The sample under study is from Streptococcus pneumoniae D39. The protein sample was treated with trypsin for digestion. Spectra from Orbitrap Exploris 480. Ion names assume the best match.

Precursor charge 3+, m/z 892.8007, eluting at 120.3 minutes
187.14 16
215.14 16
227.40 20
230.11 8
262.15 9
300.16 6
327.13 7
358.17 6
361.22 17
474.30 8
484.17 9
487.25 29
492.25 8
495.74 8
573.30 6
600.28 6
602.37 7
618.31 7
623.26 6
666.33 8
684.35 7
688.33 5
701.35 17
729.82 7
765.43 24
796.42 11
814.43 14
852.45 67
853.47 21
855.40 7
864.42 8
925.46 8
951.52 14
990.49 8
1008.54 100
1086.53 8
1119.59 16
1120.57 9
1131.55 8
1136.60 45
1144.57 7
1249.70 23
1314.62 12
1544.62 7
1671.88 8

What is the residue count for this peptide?
24 amino acid residues.

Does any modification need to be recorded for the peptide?
No, there is none to report.

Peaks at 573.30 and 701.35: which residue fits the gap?
The interval measures 128.05 and matches glutamine (Q), residue mass 128.06.

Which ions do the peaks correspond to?
187.14: a2+
215.14: b2+
230.11: internal TQ
262.15: y2+
361.22: y3+
474.30: y4+
573.30: b5+
602.37: y5+
701.35: b6+
765.43: y6+
796.42: b7-H2O+
814.43: b7+
852.45: y7+
925.46: b8-NH3+
951.52: y8+
1008.54: y9+
1119.59: y10-NH3+
1136.60: y10+
1249.70: y11+
1314.62: b12+

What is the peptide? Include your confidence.
TIETQQLQGEGEILQGVSYQIVSR
Probability: 99%

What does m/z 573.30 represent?
Identity of m/z 573.30: b5+ - the first 5 residues (TIETQ), charge 1+.

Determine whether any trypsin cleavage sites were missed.
It has none.

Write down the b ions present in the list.
b2, b5, b6, b7 and b12.

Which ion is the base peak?
Peak at m/z 1008.54, assigned y9+: the last 9 residues (GVSYQIVSR), charge 1+.